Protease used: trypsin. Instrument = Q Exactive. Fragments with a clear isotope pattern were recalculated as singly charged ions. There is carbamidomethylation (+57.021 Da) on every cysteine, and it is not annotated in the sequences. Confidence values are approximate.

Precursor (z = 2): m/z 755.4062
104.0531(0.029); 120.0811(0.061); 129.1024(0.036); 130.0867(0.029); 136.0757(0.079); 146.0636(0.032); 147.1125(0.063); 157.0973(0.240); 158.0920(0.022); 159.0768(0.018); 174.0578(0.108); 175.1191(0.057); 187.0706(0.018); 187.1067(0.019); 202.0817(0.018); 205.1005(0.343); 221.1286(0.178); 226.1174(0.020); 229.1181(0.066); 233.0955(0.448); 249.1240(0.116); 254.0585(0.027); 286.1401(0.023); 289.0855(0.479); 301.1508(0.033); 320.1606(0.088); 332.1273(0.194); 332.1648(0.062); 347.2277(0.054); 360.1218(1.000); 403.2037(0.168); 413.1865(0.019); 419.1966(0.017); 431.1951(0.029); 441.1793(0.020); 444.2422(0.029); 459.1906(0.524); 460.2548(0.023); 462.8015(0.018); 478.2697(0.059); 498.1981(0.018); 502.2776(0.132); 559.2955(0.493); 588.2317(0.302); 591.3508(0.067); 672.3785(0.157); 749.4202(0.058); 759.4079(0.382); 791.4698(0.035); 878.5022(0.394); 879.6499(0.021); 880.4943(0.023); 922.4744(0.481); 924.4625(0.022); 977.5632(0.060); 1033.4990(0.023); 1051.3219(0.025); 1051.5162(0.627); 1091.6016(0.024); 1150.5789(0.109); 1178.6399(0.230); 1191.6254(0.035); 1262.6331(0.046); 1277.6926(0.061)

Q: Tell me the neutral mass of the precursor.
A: Using (m/z − 1.00728) × 2, the mass is 1508.798 Da.

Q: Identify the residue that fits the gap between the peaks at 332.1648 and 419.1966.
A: For a gap of 87.0318, the match is serine (S), with residue mass 87.0320.

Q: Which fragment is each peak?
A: Imm-M at 104.0531, y1-H2O at 129.1024, y1-NH3 at 130.0867, y1 at 147.1125, a2 at 205.1005, b2 at 233.0955, internal-VSN at 301.1508, b3 at 332.1648, y3 at 347.2277, b4 at 419.1966, y4-H2O at 460.2548, y4 at 478.2697, y5 at 591.3508, y7 at 791.4698, y8 at 878.5022, y9 at 977.5632, y10 at 1091.6016, y11 at 1178.6399, y12 at 1277.6926

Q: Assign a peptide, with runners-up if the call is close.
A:
* TMVSNVSSLLMTVK, probability 0.99